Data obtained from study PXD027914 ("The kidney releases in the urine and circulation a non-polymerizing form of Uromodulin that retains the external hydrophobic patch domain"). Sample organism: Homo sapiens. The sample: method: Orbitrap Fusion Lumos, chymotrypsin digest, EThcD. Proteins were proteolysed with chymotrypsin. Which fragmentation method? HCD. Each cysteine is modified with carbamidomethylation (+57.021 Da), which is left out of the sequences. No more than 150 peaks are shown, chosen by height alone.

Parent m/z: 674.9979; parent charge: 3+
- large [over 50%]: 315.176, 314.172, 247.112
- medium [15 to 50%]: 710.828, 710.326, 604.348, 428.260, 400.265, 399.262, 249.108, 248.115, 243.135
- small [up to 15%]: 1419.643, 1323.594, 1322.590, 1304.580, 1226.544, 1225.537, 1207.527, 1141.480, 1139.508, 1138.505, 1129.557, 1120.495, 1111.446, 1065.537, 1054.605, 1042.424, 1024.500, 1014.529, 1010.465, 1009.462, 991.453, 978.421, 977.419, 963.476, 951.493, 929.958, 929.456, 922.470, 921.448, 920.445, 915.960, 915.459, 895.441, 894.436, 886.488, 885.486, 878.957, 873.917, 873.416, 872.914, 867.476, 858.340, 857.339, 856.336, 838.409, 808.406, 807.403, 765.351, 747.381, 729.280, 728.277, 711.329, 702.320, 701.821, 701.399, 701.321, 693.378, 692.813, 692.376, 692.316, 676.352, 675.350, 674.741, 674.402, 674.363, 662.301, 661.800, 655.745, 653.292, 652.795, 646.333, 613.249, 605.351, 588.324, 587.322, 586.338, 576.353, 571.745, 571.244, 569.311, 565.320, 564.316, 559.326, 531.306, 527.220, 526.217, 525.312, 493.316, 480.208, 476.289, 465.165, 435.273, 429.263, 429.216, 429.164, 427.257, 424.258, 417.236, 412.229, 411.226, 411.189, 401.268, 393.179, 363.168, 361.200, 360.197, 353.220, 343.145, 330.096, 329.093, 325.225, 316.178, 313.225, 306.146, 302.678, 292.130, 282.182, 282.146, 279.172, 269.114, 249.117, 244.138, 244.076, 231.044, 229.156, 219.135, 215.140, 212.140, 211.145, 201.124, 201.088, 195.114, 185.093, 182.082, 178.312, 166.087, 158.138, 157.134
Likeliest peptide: KIAYQPPSEDSDQERLF
Est. probability: 99%
Monoisotopic mass: 2021.9694 Da | Precursor mass error: +1.2 ppm | Bonds covered: 14 of 16 | Protein: FRAS1-related extracellular matrix protein 2 (FREM2, Q5SZK8) | Position in protein: 392-408 | Neutral mass: 2021.972 Da | Order not shown by the fragments: K1-A3
Fragment matches: 166.087 = y1; 279.172 = y2; 282.146 = int(PPS); 302.678 = b5(2+); 313.225 = b3; 363.168 = int(AYQ); 411.189 = int(PPSE); 429.164 = int(PSED); 435.273 = y3; 476.289 = b4; 526.217 = int(PPSED); 527.220 = int(PPSED) M+1; 564.316 = y4; 565.320 = y4 M+1; 576.353 = a5; 586.338 = b5-H2O; 587.322 = b5-NH3; 588.324 = b5-NH3 M+1; 604.348 = b5; 605.351 = b5 M+1; 613.249 = int(PPSEDS); 652.795 = y11-H2O(2+); 653.292 = y11-H2O(2+) M+1; 661.800 = y11(2+); 662.301 = y11(2+) M+1; 692.376 = y5; 693.378 = y5 M+1; 701.321 = y12-H2O(2+); 701.399 = b6; 701.821 = y12-H2O(2+) M+1; 702.320 = y12-H2O(2+) M+2; 710.326 = y12(2+); 710.828 = y12(2+) M+1; 711.329 = y12(2+) M+2; 765.351 = y13-H2O(2+); 807.403 = y6; 808.406 = y6 M+1; 867.476 = b8-H2O; 872.914 = b15(2+); 873.416 = b15(2+) M+1; 873.917 = b15(2+) M+2; 885.486 = b8; 886.488 = b8 M+1; 894.436 = y7; 895.441 = y7 M+1; 920.445 = b16-H2O(2+); 929.456 = b16(2+); 929.958 = b16(2+) M+1; 991.453 = y8-H2O; 1009.462 = y8; 1010.465 = y8 M+1; 1014.529 = b9; 1120.495 = y9-H2O; 1129.557 = b10; 1138.505 = y9; 1139.508 = y9 M+1; 1207.527 = y10-H2O; 1225.537 = y10; 1226.544 = y10 M+1; 1304.580 = y11-H2O; 1322.590 = y11; 1323.594 = y11 M+1; 1419.643 = y12